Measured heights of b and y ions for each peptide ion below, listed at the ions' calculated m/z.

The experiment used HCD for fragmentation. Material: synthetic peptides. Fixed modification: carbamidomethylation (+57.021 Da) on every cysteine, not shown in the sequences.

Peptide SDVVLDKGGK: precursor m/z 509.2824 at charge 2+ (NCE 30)
> 617.362 10000 "y6"
> 716.430 9595 "y7"
> 302.135 7119 "b3"
> 147.113 4204 "y1"
> 203.066 3379 "b2"
> 504.278 3174 "y5"
> 408.253 2742 "y8 2+"
> 815.499 2211 "y8"
> 389.251 2098 "y4"
> 261.156 1471 "y3"
> 401.203 1371 "b4"
> 358.719 598 "y7 2+"
> 204.134 475 "y2"
> 465.766 430 "y9 2+"

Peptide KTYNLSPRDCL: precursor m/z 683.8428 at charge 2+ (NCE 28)
> 747.345 10000 "y6"
> 1137.536 8886 "y9"
> 1238.583 6629 "y10"
> 660.313 5816 "y5"
> 974.472 5250 "y8"
> 860.429 5085 "y7"
> 618.296 2088 "b10 2+"
> 230.150 1983 "b2"
> 620.340 1831 "b5"
> 707.372 1375 "b6"
> 538.280 1047 "b9 2+"
> 292.133 1006 "y2"
> 393.213 727 "b3"

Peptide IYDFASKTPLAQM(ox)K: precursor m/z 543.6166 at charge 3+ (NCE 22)
> 676.848 10000 "y12 2+"
> 758.379 3652 "y13 2+"
> 277.155 1868 "b2"
> 619.334 1597 "y11 2+"
> 545.800 1163 "y10 2+"
> 352.194 885 "y6 2+"
> 703.381 815 "y6"
> 392.182 695 "b3"
> 510.281 440 "y9 2+"
> 668.351 362 "b12 2+"
> 493.244 349 "y4"
> 463.735 297 "b8 2+"
> 926.462 237 "b8"
> 402.718 227 "y7 2+"
> 804.428 179 "y7"
> 606.328 143 "y5"
> 539.250 107 "b4"
> 610.287 106 "b5"
> 512.261 99 "b9 2+"
> 825.414 98 "b7"
> 466.765 73 "y8 2+"
> 422.207 70 "y3"
> 294.148 62 "y2"
> 568.803 52 "b10 2+"
> 697.319 48 "b6"
> 413.211 48 "b7 2+"
> 932.523 37 "y8"
> 147.113 37 "y1"
> 247.126 30 "y4 2+"
> 1019.555 26 "y9"
> 604.322 23 "b11 2+"
> 741.869 14 "b13 2+"
> 1023.515 13 "b9"
> 1090.593 13 "y10"

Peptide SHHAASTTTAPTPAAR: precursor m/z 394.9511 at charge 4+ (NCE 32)
> 414.246 10000 "y4"
> 207.627 2448 "y4 2+"
> 317.193 2123 "y3"
> 362.157 1854 "b3"
> 225.098 1593 "b2"
> 612.346 1555 "y6"
> 175.119 1489 "y1"
> 504.231 1438 "b5"
> 433.194 1377 "b4"
> 346.659 896 "b7 2+"
> 252.619 857 "b5 2+"
> 515.294 748 "y5"
> 591.263 677 "b6"
> 246.156 603 "y2"
> 296.135 590 "b6 2+"
> 217.101 427 "b4 2+"
> 692.311 410 "b7"
> 306.677 406 "y6 2+"
> 447.707 375 "b9 2+"
> 181.582 111 "b3 2+"
> 793.359 95 "b8"
> 493.767 83 "y10 2+"
> 885.479 82 "y9"
> 258.150 64 "y5 2+"

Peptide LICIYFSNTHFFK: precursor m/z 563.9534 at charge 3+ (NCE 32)
> 1190.563 10000 "y9"
> 1027.500 8301 "y8"
> 880.431 7881 "y7"
> 227.175 3237 "b2"
> 595.785 2380 "y9 2+"
> 387.206 2158 "b3"
> 294.181 2156 "y2"
> 514.253 2098 "y8 2+"
> 793.399 2042 "y6"
> 732.342 1775 "y11 2+"
> 578.309 1664 "y4"
> 441.250 1606 "y3"
> 147.113 1458 "y1"
> 679.356 1263 "y5"
> 440.719 1161 "y7 2+"
> 652.327 1100 "y10 2+"
> 1303.647 698 "y10"

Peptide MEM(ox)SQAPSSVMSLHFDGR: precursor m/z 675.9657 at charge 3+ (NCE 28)
> 666.822 10000 "y12 2+"
> 702.340 5176 "y13 2+"
> 809.886 2559 "y15 2+"
> 631.295 2211 "y5"
> 962.451 2046 "y8"
> 232.140 1810 "y2"
> 883.403 1591 "y16 2+"
> 175.119 1547 "y1"
> 408.126 1414 "b3"
> 261.090 1411 "b2"
> 1332.636 801 "y12"
> 831.411 792 "y7"
> 744.379 663 "y6"
> 494.236 597 "y4"
> 694.253 590 "b6"

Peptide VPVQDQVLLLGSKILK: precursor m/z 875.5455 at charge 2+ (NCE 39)
> 197.128 10000 "b2"
> 667.341 4729 "b6"
> 645.429 3970 "y6"
> 147.113 3936 "y1"
> 758.513 3027 "y7"
> 260.197 2871 "y2"
> 871.598 2172 "y8"
> 766.409 2137 "b7"
> 296.197 2108 "b3"
> 984.682 2104 "y9"
> 539.282 1638 "b5"
> 879.493 1598 "b8"
> 373.281 1534 "y3"
> 992.578 1274 "b9"
> 1326.836 1110 "y12"
> 1454.894 1057 "y13"
> 1083.750 1013 "y10"
> 501.376 858 "y4"
> 424.255 812 "b4"

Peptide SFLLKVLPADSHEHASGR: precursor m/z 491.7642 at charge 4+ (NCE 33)
> 582.263 10000 "y11 2+"
> 533.737 2852 "y10 2+"
> 527.268 2637 "y5"
> 638.805 2001 "y12 2+"
> 498.218 1989 "y9 2+"
> 440.705 1951 "y8 2+"
> 688.439 1934 "b6"
> 656.311 1876 "y6"
> 388.511 1777 "y11 3+"
> 348.192 1699 "b3"
> 235.108 1687 "b2"
> 390.210 1421 "y4"
> 397.189 837 "y7 2+"
> 461.276 777 "b4"
> 793.370 753 "y7"
> 319.172 728 "y3"
> 880.402 668 "y8"
> 1163.519 662 "y11"
> 995.429 594 "y9"
> 752.387 512 "y14 2+"
> 501.927 453 "y14 3+"
> 175.119 432 "y1"
> 1066.466 386 "y10"
> 801.523 375 "b7"
> 688.339 346 "y13 2+"
> 264.138 304 "y5 2+"
> 232.140 284 "y2"
> 589.371 267 "b5"
> 577.316 179 "y16 3+"
> 328.659 92 "y6 2+"